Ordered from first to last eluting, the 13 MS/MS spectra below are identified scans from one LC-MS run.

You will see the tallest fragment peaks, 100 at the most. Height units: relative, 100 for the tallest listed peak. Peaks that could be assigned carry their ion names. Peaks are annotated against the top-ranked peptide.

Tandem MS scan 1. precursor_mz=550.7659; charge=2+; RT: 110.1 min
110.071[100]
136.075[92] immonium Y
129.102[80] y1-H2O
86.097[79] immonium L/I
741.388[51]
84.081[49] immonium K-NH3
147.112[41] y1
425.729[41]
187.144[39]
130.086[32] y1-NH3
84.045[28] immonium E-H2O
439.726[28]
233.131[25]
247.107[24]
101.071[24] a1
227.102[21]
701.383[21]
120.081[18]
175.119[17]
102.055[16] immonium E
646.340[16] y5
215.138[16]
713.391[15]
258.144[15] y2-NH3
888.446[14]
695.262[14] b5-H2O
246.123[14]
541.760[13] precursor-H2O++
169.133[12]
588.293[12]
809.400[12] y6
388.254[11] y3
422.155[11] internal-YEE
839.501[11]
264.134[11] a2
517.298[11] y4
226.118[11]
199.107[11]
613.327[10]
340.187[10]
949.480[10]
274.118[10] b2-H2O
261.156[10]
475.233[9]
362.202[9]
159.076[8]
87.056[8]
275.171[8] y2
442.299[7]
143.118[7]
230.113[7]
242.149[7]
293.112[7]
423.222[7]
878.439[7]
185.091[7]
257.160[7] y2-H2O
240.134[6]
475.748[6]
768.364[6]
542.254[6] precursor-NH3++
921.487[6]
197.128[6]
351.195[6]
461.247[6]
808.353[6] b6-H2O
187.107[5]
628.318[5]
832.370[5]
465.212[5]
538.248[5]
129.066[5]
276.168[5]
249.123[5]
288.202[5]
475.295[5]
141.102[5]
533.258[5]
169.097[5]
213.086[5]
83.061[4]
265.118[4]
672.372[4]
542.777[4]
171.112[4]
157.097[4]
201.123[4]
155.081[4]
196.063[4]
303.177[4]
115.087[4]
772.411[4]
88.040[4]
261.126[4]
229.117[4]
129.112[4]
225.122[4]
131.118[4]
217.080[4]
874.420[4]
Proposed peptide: QYYEELQK, probability 0.99
Modifications: none; Matched intensity: 42%; Precursor neutral mass: 1099.517 Da; Order not fixed by the main ion series: Q1-Y2
Likely interfering peptide: IDRLDGAHAPELTNK [z=3] - b2 229.117, y2 261.156, y3 362.202, b5 613.327, y6 701.383, b7 741.388, b8 878.439, b9 949.480

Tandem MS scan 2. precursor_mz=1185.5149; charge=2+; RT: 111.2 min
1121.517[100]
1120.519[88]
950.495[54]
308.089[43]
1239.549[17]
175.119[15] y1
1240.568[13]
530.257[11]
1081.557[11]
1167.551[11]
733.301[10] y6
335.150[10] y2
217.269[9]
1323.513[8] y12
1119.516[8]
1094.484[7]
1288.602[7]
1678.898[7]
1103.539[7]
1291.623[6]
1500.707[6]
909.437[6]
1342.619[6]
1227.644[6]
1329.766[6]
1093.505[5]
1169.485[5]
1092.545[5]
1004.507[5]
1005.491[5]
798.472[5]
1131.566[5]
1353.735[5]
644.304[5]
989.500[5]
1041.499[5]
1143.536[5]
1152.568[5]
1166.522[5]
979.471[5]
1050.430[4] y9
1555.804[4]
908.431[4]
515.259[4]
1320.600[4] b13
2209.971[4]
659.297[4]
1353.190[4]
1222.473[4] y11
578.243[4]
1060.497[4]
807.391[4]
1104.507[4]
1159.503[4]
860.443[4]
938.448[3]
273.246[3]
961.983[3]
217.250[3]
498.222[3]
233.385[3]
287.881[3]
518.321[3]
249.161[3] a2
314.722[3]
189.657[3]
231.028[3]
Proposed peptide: YIAADKDGNVTGDSETPGEDC[Carbamidomethyl]R, probability 0.90
Modifications: carbamidomethylation on C21; Matched intensity: 9%; Precursor neutral mass: 2369.015 Da; Order not fixed by the main ion series: Y1-V10, G12-D13, S14-T16, P17-D20

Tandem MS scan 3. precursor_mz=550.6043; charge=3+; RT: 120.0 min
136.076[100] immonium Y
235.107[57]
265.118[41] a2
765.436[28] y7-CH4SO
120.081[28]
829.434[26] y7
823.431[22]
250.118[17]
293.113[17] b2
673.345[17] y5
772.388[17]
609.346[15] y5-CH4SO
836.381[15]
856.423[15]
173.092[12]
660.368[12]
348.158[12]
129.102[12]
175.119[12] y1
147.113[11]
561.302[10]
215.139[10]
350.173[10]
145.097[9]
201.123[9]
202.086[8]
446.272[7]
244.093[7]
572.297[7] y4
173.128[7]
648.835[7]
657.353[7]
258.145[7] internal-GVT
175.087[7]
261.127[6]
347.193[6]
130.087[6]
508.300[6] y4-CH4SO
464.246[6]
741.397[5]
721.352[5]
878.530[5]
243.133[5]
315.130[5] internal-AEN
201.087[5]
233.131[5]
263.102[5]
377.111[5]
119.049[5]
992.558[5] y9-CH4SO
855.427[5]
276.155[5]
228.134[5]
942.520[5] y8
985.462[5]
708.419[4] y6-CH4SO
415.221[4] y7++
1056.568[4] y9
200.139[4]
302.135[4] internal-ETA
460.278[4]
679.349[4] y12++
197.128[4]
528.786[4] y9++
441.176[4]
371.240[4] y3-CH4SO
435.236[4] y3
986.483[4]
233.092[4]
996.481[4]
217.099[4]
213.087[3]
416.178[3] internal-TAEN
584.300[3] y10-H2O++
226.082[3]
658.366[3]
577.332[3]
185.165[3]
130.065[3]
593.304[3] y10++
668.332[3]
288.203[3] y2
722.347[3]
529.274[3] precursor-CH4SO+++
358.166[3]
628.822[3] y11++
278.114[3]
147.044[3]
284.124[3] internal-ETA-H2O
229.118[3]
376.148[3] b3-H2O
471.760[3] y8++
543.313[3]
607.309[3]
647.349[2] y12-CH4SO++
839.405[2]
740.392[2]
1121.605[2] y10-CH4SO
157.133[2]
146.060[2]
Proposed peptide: YETAENLGVTHM[Oxidation]LR, probability 0.99
Modifications: oxidation on M12; Matched intensity: 41%; Precursor neutral mass: 1648.791 Da; Order not fixed by the main ion series: Y1-E2, G8-V9

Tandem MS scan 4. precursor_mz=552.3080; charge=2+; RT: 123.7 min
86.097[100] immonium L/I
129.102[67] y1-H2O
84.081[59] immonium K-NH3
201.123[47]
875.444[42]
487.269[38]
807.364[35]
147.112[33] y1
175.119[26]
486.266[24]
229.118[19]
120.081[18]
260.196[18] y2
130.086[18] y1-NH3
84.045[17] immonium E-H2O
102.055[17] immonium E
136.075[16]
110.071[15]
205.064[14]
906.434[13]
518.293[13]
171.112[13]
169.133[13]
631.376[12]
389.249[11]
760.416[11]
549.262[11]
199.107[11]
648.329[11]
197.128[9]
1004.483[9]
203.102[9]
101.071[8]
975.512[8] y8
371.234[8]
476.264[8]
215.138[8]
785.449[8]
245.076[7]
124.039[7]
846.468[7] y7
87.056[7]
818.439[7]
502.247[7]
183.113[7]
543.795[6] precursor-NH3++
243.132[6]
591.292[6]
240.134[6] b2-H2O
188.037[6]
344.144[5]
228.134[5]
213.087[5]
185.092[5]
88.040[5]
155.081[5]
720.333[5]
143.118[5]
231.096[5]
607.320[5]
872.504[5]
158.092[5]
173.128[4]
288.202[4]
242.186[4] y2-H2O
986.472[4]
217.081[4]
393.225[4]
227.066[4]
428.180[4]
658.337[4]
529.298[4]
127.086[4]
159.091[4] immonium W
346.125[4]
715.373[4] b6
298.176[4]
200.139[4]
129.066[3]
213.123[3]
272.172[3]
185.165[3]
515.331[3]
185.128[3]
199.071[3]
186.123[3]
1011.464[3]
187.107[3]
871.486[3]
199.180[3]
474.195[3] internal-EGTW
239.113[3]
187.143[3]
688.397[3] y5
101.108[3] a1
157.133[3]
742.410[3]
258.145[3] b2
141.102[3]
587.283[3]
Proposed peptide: KEGTWIELK, probability 0.99
Modifications: none; Matched intensity: 35%; Precursor neutral mass: 1102.601 Da; Order not fixed by the main ion series: G3-T4, W5-I6
Likely interfering peptide: VEDEIETLR [z=2] - y1 175.119, b2 229.118, y2 288.202, b3 344.144, y3 389.249, y4 518.293, y5 631.376, y6 760.416, y7 875.444, y8 1004.483

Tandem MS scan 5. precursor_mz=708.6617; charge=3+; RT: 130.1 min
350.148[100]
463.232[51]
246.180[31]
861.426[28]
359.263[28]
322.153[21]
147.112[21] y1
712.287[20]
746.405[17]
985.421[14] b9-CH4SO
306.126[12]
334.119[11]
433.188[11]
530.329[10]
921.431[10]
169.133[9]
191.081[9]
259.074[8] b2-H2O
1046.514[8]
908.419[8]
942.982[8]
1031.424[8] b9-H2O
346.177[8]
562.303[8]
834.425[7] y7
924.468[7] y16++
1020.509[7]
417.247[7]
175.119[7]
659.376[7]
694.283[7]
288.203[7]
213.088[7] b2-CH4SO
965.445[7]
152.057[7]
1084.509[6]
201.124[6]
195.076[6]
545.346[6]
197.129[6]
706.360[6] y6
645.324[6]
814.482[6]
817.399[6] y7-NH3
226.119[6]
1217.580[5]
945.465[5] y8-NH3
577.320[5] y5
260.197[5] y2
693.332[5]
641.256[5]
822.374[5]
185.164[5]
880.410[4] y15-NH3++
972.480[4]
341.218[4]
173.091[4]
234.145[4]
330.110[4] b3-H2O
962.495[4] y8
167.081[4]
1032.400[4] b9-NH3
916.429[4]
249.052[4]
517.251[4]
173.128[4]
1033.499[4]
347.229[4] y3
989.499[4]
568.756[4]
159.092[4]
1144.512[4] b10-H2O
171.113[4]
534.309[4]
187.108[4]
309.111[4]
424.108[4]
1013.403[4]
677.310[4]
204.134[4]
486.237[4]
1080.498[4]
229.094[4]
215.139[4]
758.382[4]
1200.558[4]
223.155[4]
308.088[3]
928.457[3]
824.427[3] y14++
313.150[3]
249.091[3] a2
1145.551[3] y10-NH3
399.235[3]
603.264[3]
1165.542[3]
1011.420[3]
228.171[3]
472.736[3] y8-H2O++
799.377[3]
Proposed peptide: EM[Oxidation]AEERAESLQQETESLK, probability 0.90
Modifications: oxidation on M2; Matched intensity: 17%; Precursor neutral mass: 2122.963 Da; Order not fixed by the main ion series: E1-M2, A3-E4, E5-L10, T14-E15

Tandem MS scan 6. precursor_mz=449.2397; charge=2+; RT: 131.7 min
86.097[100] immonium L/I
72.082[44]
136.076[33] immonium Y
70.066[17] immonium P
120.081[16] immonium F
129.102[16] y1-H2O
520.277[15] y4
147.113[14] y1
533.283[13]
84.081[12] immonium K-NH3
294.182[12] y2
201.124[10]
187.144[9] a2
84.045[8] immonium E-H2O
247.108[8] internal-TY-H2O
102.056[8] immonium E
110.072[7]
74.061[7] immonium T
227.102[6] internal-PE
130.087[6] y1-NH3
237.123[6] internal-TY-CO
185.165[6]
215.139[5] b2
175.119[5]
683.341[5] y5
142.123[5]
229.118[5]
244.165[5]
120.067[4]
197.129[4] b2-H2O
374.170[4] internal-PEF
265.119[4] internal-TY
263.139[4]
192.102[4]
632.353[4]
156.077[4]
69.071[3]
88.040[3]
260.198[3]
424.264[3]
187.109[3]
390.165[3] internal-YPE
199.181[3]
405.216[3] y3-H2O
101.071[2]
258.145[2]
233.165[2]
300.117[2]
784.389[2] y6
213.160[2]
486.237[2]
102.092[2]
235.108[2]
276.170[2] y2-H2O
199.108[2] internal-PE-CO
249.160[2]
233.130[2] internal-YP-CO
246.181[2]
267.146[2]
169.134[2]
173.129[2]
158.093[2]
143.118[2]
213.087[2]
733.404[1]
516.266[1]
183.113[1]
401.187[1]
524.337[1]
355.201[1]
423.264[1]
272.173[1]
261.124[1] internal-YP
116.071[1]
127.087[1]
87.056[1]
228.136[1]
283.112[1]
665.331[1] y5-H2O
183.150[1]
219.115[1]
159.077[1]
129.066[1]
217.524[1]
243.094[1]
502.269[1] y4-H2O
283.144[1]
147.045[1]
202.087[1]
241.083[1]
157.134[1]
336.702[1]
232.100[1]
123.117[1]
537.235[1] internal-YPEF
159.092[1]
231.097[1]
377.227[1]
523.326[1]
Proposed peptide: ITYPEFK, probability 0.98
Modifications: none; Matched intensity: 62%; Precursor neutral mass: 896.465 Da; Order not fixed by the main ion series: P4-E5

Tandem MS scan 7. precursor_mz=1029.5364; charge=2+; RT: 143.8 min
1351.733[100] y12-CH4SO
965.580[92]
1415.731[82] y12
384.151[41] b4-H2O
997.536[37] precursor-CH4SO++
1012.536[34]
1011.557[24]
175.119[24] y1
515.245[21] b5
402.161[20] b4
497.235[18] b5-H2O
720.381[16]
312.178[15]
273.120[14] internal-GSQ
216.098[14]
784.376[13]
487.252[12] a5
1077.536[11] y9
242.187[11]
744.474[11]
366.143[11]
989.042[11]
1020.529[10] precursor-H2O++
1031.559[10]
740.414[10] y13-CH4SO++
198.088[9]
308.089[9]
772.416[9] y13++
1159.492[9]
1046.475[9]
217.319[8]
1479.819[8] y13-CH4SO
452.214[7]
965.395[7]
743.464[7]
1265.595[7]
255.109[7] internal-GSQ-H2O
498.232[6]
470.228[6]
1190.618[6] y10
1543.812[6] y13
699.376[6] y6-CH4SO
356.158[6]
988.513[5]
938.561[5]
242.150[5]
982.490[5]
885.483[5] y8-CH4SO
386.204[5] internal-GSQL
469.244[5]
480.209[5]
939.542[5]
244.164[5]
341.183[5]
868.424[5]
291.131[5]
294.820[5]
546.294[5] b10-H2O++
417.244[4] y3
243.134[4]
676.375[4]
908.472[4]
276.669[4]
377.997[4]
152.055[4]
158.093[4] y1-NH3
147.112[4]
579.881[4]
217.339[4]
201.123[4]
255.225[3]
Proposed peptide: EGSQLKPQIQSVQM[Oxidation]AIER, probability 0.90
Modifications: oxidation on M14; Matched intensity: 51%; Precursor neutral mass: 2057.058 Da; Order not fixed by the main ion series: E1-Q4, P7-Q8, Q10-A15, I16-E17

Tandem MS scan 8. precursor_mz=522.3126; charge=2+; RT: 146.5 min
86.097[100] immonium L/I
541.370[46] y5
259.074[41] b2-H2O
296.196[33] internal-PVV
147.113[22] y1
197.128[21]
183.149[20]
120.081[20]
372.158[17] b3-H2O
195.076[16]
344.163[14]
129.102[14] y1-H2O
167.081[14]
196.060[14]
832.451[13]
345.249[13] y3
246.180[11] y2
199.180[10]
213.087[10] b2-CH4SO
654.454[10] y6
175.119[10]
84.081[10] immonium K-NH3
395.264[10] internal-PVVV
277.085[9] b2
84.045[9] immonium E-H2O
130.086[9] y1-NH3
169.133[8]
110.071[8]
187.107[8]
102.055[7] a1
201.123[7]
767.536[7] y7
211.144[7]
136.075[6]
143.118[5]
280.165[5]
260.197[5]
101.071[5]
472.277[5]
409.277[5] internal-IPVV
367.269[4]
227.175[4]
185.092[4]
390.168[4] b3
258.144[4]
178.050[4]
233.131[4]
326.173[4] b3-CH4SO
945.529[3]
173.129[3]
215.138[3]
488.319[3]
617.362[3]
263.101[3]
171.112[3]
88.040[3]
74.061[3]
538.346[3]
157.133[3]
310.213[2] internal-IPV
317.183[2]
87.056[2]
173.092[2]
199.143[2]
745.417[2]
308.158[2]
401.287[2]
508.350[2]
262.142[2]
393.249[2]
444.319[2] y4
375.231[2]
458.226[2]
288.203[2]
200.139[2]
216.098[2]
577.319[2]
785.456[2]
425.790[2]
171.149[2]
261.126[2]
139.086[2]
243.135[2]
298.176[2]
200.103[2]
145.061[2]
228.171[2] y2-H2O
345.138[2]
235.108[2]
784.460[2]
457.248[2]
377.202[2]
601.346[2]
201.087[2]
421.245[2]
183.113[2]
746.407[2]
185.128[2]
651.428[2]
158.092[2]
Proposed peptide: EM[Oxidation]IIPVVVK, probability 0.99
Modifications: oxidation on M2; Matched intensity: 53%; Precursor neutral mass: 1042.611 Da; Order not fixed by the main ion series: E1-M2

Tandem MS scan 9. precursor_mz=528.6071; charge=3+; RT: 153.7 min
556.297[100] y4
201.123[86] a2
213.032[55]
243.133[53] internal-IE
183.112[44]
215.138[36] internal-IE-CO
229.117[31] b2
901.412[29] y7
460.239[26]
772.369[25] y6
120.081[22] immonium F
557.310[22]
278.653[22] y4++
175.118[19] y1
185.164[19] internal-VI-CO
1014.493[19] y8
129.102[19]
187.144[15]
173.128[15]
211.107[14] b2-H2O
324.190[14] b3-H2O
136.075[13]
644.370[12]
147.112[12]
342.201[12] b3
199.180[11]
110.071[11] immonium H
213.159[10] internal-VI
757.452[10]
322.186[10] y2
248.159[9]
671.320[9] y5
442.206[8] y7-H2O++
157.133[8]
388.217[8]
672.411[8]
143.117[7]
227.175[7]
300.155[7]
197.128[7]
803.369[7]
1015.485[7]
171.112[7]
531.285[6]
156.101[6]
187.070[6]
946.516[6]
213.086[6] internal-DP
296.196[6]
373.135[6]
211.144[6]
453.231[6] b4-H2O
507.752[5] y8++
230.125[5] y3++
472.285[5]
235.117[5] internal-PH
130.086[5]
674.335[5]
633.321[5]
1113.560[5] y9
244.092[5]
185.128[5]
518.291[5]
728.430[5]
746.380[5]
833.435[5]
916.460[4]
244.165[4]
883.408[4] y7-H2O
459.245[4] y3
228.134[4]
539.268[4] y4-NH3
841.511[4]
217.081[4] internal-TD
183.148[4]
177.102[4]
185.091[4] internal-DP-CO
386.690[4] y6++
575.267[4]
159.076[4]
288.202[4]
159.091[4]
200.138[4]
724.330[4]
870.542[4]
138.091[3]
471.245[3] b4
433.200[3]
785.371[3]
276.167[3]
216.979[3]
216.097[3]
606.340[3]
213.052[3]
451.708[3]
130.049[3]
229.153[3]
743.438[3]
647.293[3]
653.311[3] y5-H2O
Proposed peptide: EVIEVLETDPHFR, probability 0.99
Modifications: none; Matched intensity: 54%; Precursor neutral mass: 1582.799 Da; Order not fixed by the main ion series: E1-V2

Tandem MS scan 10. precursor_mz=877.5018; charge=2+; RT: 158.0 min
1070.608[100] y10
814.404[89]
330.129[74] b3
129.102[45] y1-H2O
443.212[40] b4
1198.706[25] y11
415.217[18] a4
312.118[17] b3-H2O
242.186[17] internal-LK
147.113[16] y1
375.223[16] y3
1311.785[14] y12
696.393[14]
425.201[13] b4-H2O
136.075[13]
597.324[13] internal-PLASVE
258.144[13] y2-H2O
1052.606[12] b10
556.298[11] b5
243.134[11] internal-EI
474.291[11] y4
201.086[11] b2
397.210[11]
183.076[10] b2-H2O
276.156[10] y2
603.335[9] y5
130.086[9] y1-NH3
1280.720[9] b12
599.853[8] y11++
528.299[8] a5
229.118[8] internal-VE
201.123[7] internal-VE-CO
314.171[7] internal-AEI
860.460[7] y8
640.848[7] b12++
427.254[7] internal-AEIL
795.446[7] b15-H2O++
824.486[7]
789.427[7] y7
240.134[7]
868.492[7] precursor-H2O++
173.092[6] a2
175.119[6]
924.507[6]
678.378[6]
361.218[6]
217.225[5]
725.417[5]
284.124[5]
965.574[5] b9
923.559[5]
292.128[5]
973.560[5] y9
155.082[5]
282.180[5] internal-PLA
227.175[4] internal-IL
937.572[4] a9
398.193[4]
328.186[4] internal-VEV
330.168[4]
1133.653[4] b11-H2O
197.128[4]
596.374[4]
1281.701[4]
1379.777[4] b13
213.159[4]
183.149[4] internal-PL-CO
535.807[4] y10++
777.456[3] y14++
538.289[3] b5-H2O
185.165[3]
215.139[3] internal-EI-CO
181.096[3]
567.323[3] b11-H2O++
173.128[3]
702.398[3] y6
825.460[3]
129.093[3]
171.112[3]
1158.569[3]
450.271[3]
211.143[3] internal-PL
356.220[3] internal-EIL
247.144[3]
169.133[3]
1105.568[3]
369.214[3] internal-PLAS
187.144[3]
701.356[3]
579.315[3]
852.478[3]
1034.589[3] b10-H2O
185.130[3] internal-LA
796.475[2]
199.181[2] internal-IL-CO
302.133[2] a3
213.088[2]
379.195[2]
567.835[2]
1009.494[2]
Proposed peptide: EAEILKPLASVEVVEK, probability 0.99
Modifications: none; Matched intensity: 71%; Precursor neutral mass: 1752.989 Da; Order not fixed by the main ion series: E1-A2

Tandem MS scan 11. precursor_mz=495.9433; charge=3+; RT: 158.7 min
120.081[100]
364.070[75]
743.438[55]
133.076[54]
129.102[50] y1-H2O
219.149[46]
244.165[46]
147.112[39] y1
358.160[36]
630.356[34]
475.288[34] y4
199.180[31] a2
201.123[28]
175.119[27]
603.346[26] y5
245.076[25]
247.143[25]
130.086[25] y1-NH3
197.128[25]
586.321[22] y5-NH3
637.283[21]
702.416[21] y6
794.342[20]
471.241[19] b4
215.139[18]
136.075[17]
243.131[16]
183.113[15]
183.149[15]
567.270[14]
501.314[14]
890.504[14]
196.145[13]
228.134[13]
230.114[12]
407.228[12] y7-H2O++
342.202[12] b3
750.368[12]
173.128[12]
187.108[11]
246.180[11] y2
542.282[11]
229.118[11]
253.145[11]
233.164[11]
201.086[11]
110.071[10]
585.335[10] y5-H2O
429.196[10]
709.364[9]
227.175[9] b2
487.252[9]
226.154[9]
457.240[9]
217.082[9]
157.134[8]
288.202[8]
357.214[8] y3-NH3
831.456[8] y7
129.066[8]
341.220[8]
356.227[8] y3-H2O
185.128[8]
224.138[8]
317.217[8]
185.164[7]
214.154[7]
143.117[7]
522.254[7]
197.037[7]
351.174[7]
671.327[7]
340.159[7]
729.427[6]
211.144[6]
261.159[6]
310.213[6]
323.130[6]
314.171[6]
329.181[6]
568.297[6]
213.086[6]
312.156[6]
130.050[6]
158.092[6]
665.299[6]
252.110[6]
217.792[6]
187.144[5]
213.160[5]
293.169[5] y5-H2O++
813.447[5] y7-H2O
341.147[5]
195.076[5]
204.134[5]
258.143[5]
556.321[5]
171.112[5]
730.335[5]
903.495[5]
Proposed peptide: LLDELAEVQTQVK, probability 0.99
Modifications: none; Matched intensity: 23%; Precursor neutral mass: 1484.808 Da; Order not fixed by the main ion series: L5-A6, T10-Q11
Likely interfering peptide: VFLENVIR [z=2] - y1 175.119, b2 247.143, y2 288.202, y4 501.314, y5 630.356, y6 743.438, y7 890.504

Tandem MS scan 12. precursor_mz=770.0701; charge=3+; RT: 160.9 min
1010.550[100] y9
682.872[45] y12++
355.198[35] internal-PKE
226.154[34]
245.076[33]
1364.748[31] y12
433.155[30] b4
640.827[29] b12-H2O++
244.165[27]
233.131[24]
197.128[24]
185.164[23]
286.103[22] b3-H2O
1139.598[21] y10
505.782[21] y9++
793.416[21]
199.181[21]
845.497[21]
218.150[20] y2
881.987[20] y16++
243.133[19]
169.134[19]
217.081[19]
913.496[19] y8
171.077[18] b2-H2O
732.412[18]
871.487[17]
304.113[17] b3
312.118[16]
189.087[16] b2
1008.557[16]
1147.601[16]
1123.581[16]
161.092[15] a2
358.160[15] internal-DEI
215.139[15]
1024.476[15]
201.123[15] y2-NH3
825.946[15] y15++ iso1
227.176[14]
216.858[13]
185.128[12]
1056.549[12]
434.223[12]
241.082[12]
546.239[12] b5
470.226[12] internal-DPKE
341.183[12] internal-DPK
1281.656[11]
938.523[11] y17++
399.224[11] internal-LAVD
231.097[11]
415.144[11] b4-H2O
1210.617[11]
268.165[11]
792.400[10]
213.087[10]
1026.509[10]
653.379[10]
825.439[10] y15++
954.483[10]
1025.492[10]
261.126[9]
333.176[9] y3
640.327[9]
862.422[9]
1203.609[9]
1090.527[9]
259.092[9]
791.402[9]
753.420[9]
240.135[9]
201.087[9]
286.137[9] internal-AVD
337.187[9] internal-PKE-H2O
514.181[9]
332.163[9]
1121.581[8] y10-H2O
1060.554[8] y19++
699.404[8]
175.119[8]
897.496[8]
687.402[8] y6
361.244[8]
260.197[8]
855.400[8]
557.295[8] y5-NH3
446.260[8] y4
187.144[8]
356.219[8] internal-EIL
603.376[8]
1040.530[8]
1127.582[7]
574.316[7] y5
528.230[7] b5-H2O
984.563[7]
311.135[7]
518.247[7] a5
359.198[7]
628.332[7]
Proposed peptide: STDEILAVDPKEPPEIQLDAK, probability 0.99
Modifications: none; Matched intensity: 46%; Precursor neutral mass: 2307.188 Da; Order not fixed by the main ion series: S1-T2, A7-D9, P10-K11, P14-E15, A20-K21
Likely interfering peptide: EEASDYLELETIK [z=2] - b2 259.092, y2 260.197, y3 361.244, y6 732.412, y7 845.497, y8 1008.557, y9 1123.581, y10 1210.617, y11 1281.656

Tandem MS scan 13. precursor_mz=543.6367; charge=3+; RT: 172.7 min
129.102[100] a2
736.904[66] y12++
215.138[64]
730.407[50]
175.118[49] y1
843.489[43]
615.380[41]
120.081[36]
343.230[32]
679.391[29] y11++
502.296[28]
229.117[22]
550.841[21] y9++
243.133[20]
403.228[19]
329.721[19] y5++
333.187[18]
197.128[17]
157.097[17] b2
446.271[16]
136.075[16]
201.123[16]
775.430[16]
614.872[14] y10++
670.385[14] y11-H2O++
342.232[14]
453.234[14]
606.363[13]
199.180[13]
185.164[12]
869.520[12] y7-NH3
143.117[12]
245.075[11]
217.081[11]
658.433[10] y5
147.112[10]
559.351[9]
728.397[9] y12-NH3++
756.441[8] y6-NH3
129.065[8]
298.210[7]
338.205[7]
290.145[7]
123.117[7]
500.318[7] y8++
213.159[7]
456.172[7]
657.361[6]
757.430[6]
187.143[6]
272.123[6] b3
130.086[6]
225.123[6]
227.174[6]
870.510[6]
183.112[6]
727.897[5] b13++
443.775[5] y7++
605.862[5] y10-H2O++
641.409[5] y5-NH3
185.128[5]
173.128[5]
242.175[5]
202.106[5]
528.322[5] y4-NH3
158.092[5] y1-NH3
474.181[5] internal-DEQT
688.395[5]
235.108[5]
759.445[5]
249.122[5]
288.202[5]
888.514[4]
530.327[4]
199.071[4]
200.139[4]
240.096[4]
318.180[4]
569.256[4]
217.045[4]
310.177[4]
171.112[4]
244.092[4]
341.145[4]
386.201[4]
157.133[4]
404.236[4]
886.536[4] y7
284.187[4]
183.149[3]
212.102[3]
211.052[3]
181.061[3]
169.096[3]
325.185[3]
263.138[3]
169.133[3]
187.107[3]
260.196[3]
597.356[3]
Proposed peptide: GVDEQTIIDILTRR, probability 0.99
Modifications: none; Matched intensity: 34%; Precursor neutral mass: 1627.888 Da; Order not fixed by the main ion series: G1-V2, I8-D9, I10-R13

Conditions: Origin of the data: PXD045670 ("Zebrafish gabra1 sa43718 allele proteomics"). The material is from Danio rerio. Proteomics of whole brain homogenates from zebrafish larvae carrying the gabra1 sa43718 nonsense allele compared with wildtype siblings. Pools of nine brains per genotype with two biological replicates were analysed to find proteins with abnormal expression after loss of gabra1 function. Recorded for this sample: material: whole brain homogenate. Proteolytic enzyme: trypsin. Recorded on Q Exactive.